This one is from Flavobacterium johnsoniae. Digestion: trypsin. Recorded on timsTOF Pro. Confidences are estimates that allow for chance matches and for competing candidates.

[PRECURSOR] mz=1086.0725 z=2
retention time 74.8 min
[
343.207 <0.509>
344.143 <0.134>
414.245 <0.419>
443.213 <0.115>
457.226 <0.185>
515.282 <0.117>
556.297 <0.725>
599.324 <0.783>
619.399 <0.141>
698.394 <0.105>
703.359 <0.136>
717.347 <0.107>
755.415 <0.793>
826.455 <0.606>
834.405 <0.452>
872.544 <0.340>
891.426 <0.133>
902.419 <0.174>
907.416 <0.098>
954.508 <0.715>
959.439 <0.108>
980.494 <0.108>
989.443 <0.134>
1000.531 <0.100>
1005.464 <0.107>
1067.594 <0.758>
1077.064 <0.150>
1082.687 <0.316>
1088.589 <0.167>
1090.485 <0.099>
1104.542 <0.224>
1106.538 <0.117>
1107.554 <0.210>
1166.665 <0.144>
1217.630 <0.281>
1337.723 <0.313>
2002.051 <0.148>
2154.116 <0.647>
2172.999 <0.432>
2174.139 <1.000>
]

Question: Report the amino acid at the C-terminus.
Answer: Arginine, R.

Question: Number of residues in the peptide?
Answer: 21 residues.

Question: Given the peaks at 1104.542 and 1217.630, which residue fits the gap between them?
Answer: The gap is 113.088, which matches leucine or isoleucine (L/I), residue mass 113.084.

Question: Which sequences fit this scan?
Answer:
- LVDEVFMGNVIQAGVGQAPAR - very strong

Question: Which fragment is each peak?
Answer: y3 (343.207) | y4 (414.245) | y6 (599.324) | y7 (698.394) | y8 (755.415) | y9 (826.455) | y10 (954.508) | y11 (1067.594) | y12 (1166.665) | y14 (1337.723) | b4 (457.226) | b5 (556.297) | b6 (703.359) | b7 (834.405) | b8 (891.426) | b9 (1005.464) | b10 (1104.542) | b11 (1217.630) | parent-H2O++ (1077.064) | VDE internal (344.143) | VDEV internal (443.213)